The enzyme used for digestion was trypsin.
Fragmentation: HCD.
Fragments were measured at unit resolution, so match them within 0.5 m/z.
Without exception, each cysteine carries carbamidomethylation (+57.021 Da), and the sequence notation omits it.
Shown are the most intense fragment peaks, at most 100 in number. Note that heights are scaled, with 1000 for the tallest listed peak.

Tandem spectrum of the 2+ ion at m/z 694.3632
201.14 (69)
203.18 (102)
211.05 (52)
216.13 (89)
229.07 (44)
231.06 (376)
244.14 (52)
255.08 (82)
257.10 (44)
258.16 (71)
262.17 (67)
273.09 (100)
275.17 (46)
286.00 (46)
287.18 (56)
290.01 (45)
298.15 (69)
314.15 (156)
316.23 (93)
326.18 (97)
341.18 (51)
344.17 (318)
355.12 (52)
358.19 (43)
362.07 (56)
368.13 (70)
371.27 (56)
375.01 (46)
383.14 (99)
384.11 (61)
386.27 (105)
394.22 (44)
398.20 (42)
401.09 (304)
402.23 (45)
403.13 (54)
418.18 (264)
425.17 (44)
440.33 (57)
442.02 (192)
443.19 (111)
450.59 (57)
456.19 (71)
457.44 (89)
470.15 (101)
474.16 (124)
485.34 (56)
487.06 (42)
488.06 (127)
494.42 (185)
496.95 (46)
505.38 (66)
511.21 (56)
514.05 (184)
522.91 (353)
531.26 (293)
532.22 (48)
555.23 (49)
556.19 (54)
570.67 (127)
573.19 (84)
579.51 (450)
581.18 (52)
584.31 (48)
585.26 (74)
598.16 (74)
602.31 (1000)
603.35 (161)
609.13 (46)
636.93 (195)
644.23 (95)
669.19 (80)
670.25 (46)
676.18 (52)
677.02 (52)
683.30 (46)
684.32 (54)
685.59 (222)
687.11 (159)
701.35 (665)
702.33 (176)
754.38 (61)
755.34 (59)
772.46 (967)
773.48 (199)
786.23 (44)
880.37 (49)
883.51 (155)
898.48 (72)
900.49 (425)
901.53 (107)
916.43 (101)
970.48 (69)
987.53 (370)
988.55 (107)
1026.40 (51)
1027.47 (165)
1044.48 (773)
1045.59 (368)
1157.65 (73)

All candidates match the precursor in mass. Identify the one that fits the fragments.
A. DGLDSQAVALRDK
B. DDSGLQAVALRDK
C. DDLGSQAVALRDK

Answer: C
Matched b and y ions by option: 18 for A, 18 for B and 23 for C.

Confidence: near certain
Ions assigned:
| m/z | ion |
|---|---|
| 231.06 | b2+ |
| 244.14 | y2-H2O+ |
| 262.17 | y2+ |
| 316.23 | a3+ |
| 326.18 | b3-H2O+ |
| 344.17 | b3+ |
| 383.14 | b4-H2O+ |
| 401.09 | b4+ |
| 402.23 | b4+ iso1 |
| 418.18 | y3+ |
| 470.15 | b5-H2O+ |
| 488.06 | b5+ |
| 494.42 | y9++ |
| 522.91 | y10++ |
| 531.26 | y4+ |
| 532.22 | y4+ iso1 |
| 579.51 | y11++ |
| 584.31 | y5-H2O+ |
| 585.26 | y5-NH3+ |
| 598.16 | b6-H2O+ |
| 602.31 | y5+ |
| 603.35 | y5+ iso1 |
| 636.93 | y12++ |
| 669.19 | b7-H2O+ |
| 683.30 | y6-H2O+ |
| 684.32 | y6-NH3+ |
| 685.59 | prec-H2O++ |
| 687.11 | b7+ |
| 701.35 | y6+ |
| 702.33 | y6+ iso1 |
| 754.38 | y7-H2O+ |
| 772.46 | y7+ |
| 773.48 | y7+ iso1 |
| 786.23 | b8+ |
| 883.51 | y8-NH3+ |
| 900.49 | y8+ |
| 901.53 | y8+ iso1 |
| 987.53 | y9+ |
| 988.55 | y9+ iso1 |
| 1027.47 | y10-NH3+ |
| 1044.48 | y10+ |
| 1045.59 | y10+ iso1 |
| 1157.65 | y11+ |